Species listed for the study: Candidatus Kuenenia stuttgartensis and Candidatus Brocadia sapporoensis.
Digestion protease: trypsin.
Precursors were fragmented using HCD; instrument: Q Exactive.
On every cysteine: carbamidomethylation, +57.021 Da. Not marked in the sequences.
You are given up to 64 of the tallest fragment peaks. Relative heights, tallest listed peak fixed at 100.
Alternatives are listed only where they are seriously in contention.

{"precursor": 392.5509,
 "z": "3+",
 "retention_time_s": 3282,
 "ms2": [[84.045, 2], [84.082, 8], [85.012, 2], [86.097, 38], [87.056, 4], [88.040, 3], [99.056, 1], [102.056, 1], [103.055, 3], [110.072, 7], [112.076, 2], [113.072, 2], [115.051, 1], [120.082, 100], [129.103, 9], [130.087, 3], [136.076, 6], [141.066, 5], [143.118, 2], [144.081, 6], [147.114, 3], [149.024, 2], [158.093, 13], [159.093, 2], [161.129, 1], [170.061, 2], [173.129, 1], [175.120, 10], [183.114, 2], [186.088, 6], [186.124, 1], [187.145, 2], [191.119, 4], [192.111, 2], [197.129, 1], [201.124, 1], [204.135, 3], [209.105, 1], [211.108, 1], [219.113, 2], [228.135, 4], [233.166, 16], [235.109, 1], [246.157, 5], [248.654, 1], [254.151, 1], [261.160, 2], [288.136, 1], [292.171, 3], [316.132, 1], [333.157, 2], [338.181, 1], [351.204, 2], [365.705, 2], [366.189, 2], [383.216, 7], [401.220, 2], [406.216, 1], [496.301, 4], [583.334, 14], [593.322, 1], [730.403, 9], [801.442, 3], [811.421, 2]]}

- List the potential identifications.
  1. FLNAFSLHAR, high, 99%

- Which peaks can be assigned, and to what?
  86.097,imm(L/I)
87.056,imm(N)
110.072,imm(H)
120.082,imm(F)
158.093,y1-NH3
173.129,internal-SL-CO
175.120,y1
183.114,internal-SL-H2O
186.088,internal-NA
191.119,internal-AF-CO
192.111,y3^2
201.124,internal-SL
209.105,internal-HA
219.113,internal-AF
228.135,internal-LN
233.166,a2
235.109,internal-FS
246.157,y2
248.654,y4^2
261.160,b2
292.171,y5^2
333.157,internal-NAF
338.181,internal-SLH
365.705,y6^2
366.189,y3-NH3
383.216,y3
401.220,y7^2
496.301,y4
583.334,y5
730.403,y6
801.442,y7

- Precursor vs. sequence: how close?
  Computed m/z 392.5489, giving +5.2 ppm error.

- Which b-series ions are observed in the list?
  b2.

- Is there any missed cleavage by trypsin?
  None were missed.

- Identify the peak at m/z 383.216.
  m/z: 383.216 | Ion: y3 | Description: the last 3 residues (HAR), charge 1+